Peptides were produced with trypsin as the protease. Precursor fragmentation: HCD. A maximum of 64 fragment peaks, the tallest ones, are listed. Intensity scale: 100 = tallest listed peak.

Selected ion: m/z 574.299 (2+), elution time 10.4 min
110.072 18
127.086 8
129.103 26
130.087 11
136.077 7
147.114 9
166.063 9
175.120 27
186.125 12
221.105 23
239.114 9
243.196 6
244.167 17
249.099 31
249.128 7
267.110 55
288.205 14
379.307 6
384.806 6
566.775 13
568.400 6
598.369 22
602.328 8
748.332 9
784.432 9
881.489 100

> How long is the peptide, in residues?
Peptide length = 10 residues.

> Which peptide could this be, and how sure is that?
  EHPGEPNVIR: 99%

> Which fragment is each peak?
m/z 110.072: Imm-H
m/z 175.120: y1
m/z 239.114: a2
m/z 249.099: b2-H2O
m/z 267.110: b2
m/z 288.205: y2
m/z 598.369: y5
m/z 784.432: y7
m/z 881.489: y8